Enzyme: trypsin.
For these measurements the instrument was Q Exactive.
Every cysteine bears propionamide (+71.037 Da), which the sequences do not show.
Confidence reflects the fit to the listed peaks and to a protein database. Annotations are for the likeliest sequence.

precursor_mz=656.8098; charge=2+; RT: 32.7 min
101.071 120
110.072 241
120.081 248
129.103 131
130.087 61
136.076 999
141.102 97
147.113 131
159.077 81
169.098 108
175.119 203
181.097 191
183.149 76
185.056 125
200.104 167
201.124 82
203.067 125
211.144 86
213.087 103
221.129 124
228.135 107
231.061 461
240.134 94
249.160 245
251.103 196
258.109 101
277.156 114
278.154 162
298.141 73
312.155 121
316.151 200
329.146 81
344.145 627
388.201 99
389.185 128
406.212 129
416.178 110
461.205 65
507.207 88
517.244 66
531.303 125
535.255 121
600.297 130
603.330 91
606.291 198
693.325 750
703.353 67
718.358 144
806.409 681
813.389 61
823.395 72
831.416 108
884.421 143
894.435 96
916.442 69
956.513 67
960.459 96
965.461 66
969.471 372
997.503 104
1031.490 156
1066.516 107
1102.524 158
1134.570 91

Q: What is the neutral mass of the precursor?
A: Multiplying (m/z − 1.00728) by 2 gives a neutral mass of 1311.605 Da.

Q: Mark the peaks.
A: {"147.11": "y1 +K", "278.15": "y2 +M", "406.21": "y3 +Q", "535.26": "y4 +E", "606.29": "y5 +A", "693.33": "y6 +S", "806.41": "y7 +L", "969.47": "y8 +Y", "231.06": "b2 +DD", "344.15": "b3 +L", "507.21": "b4 +Y", "129.10": "y1-H2O", "130.09": "y1-NH3", "388.20": "y3-H2O", "389.19": "y3-NH3", "517.24": "y4-H2O", "203.07": "a2", "316.15": "a3", "159.08": "internal-SA", "201.12": "internal-LS", "249.16": "internal-LY-CO", "258.11": "internal-EQ", "277.16": "internal-LY", "329.15": "internal-AEQ", "416.18": "internal-SAEQ", "101.07": "imm. Q", "136.08": "imm. Y"}

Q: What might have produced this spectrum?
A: DDLYLSAEQMK
Certainty: 99%

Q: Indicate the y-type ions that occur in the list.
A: y1, y2, y3, y4, y5, y6, y7 and y8.

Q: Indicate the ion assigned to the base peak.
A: Peak at m/z 136.076, assigned imm. Y: the immonium ion of tyrosine.

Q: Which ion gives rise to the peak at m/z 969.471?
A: That peak, m/z 969.471, is y8: the last 8 residues (YLSAEQMK), charge 1+.

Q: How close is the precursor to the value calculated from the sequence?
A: Theoretical m/z = 656.8081, thus error = +2.6 ppm.